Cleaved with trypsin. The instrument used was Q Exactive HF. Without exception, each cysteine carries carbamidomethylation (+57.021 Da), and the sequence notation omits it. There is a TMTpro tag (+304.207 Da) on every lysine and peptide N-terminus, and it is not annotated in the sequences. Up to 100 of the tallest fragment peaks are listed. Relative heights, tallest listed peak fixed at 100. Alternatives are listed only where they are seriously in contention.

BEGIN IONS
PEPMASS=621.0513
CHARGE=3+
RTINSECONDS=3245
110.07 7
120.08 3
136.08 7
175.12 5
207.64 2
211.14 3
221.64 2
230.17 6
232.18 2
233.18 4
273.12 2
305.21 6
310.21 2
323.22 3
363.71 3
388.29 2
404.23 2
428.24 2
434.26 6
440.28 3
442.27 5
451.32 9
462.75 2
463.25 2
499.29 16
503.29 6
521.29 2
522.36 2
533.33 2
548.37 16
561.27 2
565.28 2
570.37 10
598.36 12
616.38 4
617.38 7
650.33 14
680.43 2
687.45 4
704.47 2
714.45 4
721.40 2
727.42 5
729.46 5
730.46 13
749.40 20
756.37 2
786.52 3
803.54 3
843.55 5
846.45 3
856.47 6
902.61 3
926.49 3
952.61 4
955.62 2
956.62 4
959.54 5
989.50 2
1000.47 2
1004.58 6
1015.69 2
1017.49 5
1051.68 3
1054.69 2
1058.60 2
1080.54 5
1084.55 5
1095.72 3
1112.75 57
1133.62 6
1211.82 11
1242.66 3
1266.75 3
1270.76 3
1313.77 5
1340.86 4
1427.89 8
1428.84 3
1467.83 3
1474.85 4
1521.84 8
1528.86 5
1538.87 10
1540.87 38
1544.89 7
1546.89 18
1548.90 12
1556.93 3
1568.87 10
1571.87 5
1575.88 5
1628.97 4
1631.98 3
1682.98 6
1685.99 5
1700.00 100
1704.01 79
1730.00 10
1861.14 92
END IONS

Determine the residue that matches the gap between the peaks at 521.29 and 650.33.
A gap of 129.04 fits glutamate (E), residue mass 129.04.

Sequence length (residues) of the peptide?
Residue count: 11.

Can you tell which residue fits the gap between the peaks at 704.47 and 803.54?
For a gap of 99.07, the match is valine (V), with residue mass 99.07.

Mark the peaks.
451.32  y(1)
548.37  y(2)
704.47  y(3)
803.54  y(4)
902.61  y(5)
1015.69  y(6)
1112.75  y(7)
1211.82  y(8)
1340.86  y(9)
1427.89  y(10)
714.45  y(10)++
434.26  b(1)
521.29  b(2)
650.33  b(3)
749.40  b(4)
846.45  b(5)
959.54  b(6)
1058.60  b(7)
1313.77  b(9)
687.45  y(3)-NH3
786.52  y(4)-NH3
1095.72  y(7)-NH3
721.40  a(4)
1861.14  precursor
310.21  VPL internal
305.21  whole tag

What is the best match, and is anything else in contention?
ESEVPLVVRPK
Est. probability: 99%
Probably co-isolated: HGVQECILLVTQR (3+, m/z 619.68): y(1) 175.12, y(3) 404.23, b(2) 499.29, y(4) 503.29, b(3) 598.36, y(5) 616.38, y(6) 729.46